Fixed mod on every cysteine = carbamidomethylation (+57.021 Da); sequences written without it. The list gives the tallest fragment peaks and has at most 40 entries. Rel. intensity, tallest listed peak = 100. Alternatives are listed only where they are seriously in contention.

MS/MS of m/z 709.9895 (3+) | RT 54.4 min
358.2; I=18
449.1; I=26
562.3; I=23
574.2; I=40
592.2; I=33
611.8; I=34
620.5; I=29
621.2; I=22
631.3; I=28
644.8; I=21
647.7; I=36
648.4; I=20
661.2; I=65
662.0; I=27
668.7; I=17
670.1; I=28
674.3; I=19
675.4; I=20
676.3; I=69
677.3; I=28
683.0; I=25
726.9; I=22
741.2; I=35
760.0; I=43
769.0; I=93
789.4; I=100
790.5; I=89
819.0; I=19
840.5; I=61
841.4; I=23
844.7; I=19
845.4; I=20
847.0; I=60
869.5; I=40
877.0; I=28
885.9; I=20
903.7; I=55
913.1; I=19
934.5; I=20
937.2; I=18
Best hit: SGAAASM[Oxidation]PGMM[Oxidation]DTVLNLGMNK (0.55); SGAAASM[Oxidation]PGM[Oxidation]MDTVLNLGMNK (0.35)
Protein: pyruvate, phosphate dikinase (TCDM_00696, V5BBD4)
Location: 98-118
Assignments, taking the likeliest candidate: b5 (358.2); y4 (449.1); y5 (562.3); b7-H2O (574.2); b7 (592.2); b13-H2O++ (611.8); b13++ (621.2); b14-H2O++ or a8 (661.2); b14++ (670.1); y6 (676.3); y6 13C (677.3); b15++ (726.9); y14++ (769.0); y7 (789.4); b17++ (840.5); y16-H2O++ (877.0); y16++ (885.9); b19++ (934.5)

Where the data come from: This sample is of Trypanosoma cruzi Dm28c origin. Recorded for this sample: strain: Dm28c; treatment: pull-down bait TcSub2. Proteins were cut into peptides with trypsin. MS used: LTQ Orbitrap XL ETD. Fragment tolerance: 0.5 m/z.